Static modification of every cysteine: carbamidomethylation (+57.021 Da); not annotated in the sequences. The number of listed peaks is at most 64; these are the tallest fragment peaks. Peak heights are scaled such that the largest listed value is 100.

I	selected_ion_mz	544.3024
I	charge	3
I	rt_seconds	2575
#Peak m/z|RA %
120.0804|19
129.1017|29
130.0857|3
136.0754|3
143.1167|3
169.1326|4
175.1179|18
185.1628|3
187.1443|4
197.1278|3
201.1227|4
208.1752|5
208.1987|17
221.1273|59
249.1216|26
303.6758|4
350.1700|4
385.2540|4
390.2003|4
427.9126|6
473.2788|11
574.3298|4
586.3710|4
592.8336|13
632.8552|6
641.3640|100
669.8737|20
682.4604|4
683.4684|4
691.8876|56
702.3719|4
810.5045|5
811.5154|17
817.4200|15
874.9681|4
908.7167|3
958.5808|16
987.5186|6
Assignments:
- y1 +R, 175.1179
- y5, 473.2788
- y6 +L, 586.3710
- y11++, 592.8336
- y12++ +P, 641.3640
- y12+++, 427.9126
- y13++ +T, 691.8876
- b2 +TF, 249.1216
- b3 +T, 350.1700
- y12-NH3++, 632.8552
- a2, 221.1273
- immonium F, 120.0804
Best hit: TFTPAERELLAAGVR, 0.90
PTMs: none; Explained intensity: 63%; Bond coverage: 6 of 14; Precursor neutral mass: 1629.885 Da; Order not fixed by the main ion series: T1-F2, A5-L9, A11-V14

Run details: Organism of origin: Burkholderia sp. H5.7(2011). Sample details: strain: SRS-46; genome: SAMN08567954; material: cells; treatment: untreated (no uranium); dose: 0 µM uranium; time: 1 day; medium: 4 M medium with 0.04% yeast extract. Proteolysis: trypsin. Acquisition was done on Q Exactive.